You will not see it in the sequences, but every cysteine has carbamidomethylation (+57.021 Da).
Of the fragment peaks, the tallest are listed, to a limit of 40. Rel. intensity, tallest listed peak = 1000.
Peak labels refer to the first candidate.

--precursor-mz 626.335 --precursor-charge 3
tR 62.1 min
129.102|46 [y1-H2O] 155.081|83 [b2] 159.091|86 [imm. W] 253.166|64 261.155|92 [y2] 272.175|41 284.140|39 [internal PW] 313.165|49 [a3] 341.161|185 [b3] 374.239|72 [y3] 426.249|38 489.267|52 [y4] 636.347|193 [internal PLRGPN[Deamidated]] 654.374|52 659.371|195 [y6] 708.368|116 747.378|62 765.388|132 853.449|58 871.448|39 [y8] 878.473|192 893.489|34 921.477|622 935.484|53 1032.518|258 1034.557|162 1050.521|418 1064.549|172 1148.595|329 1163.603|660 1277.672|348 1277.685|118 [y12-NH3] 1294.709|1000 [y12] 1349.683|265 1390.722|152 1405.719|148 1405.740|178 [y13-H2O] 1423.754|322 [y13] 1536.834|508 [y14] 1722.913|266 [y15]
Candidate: GPWLEPLRGPN[Deamidated]GLDLNK
How sure: good
Other possibilities: n/a
Modifications: deamidation on N11
Explained intensity: 45%
Cleavages seen: 9 of 16
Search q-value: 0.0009
From protein: Photosystem II CP43 reaction center protein (psbC, P10898)
Protein positions: 351-367

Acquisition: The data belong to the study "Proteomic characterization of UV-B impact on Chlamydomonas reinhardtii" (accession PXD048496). This sample is of Chlamydomonas reinhardtii origin. Enzyme: trypsin. The experiment used Q Exactive HF as its mass spectrometer.